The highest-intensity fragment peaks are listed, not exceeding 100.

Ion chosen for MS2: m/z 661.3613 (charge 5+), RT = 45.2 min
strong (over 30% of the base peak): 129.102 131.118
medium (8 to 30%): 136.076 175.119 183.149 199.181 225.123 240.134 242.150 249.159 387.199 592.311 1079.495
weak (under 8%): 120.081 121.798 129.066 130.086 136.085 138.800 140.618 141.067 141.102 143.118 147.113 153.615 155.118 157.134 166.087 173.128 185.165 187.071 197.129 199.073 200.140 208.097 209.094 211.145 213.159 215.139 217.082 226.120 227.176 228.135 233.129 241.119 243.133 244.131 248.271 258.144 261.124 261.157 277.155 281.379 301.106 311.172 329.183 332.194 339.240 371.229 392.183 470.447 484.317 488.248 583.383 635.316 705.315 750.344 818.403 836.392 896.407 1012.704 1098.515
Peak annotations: 147.113 y1 +K; 261.157 y2 +N; 332.194 y3 +A; 592.311 y5 +PY; 258.144 b2 +KE; 371.229 b3 +I; 484.317 b4 +L; 583.383 b5 +V; 129.102 y1-H2O; 130.086 y1-NH3; 244.131 y2-NH3; 240.134 b2-H2O; 241.119 b2-NH3; 136.076 immonium Y
Hits:
- KEILVADTDGSHLVPLKAPLQENNKPYANK (good)
Modified residues: none
Formula: C147H240N40O46
Precursor mass error: +0.9 ppm
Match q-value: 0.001
Measured neutral mass: 3301.770 Da

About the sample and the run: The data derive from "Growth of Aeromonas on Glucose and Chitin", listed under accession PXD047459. Species in the dataset: Aeromonas bestiarum and Aeromonas rivuli. Proteolysis was carried out with trypsin. Data were collected with HCD fragmentation on Q Exactive HF.